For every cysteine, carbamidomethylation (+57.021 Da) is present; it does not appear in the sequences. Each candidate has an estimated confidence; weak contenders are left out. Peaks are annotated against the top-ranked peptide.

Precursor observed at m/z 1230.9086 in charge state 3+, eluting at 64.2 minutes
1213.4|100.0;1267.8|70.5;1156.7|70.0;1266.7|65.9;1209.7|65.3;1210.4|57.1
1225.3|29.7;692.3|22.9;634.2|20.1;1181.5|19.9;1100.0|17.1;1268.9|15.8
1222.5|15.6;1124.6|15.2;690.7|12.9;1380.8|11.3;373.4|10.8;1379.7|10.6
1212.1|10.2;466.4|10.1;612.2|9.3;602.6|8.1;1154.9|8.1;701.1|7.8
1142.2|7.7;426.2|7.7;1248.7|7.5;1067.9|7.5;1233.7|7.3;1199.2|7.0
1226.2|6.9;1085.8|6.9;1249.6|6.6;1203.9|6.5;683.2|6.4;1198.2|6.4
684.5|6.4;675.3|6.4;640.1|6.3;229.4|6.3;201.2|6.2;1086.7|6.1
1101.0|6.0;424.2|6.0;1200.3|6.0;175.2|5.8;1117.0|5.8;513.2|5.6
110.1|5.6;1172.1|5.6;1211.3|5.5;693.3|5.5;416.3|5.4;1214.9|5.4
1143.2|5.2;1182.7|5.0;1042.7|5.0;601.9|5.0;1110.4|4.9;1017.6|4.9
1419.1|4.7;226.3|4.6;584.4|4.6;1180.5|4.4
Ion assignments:
ion	m/z
y1	175.2
y3	466.4
y5	692.3
y10	1266.7
y10++	634.2
y11	1379.7
y11++	690.7
y17++	1042.7
y20++	1222.5
y29+++	1154.9
b11	1248.7
b19++	1100.0
b20++	1156.7
b21++	1213.4
y5-NH3	675.3
b5-H2O	426.2
a2	201.2
precursor-H2O+++	1225.3
Imm-H	110.1
y5 isotope	693.3
y11 isotope	1380.8
Rank 1: VEGGTWAVYERPN[+0.9840]FSGHM[+15.9949]YILPQGEYPEYQR, probability 65%

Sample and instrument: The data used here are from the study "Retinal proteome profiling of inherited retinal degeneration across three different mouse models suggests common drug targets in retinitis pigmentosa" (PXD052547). This sample is of Mus musculus origin. Recorded for this sample: material: retina; genotype: RhoP23H/WT heterozygous; health: retinitis pigmentosa model (autosomal dominant). Digested with trypsin. How were the spectra acquired? On Orbitrap Fusion Lumos, using HCD. Fragment masses are of low resolution, good to about 0.5 m/z.